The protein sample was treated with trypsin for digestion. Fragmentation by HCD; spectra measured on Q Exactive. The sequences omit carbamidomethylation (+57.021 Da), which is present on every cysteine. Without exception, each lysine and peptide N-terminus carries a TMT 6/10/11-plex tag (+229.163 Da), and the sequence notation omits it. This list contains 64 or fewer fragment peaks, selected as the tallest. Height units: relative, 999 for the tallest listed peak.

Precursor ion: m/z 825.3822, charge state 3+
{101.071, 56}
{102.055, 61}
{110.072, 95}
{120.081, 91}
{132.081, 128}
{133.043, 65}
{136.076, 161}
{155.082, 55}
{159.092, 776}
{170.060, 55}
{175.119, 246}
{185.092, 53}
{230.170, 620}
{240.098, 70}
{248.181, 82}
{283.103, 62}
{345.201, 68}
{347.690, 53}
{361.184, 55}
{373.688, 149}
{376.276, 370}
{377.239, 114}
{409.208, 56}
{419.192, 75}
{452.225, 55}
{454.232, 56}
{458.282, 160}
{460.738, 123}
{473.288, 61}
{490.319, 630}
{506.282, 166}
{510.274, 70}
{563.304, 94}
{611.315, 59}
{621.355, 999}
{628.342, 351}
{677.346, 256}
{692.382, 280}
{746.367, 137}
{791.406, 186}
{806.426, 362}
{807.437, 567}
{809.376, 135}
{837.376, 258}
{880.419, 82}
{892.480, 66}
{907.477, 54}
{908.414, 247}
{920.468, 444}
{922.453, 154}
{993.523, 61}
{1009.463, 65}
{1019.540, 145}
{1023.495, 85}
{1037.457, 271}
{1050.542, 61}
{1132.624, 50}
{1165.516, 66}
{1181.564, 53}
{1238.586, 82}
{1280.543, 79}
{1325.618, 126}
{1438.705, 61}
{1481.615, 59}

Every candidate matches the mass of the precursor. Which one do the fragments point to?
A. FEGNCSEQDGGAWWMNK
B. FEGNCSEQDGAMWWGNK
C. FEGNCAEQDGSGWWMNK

FEGNCAEQDGSGWWMNK, candidate C.

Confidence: 99%
Assignments: {"Imm-Q": 101.071, "Imm-E": 102.055, "Imm-F": 120.081, "Imm-C(cam)": 133.043, "Imm-W": 159.092, "tag ion": 230.170, "y1": 376.276, "b1": 377.239, "y2-NH3": 473.288, "y2": 490.319, "b2": 506.282, "b3": 563.304, "y3": 621.355, "b4": 677.346, "y4": 807.437, "b5": 837.376, "a6": 880.419, "b6": 908.414, "y5": 993.523, "a7": 1009.463, "b7": 1037.457, "y6": 1050.542, "b8": 1165.516, "b9": 1280.543, "b12": 1481.615}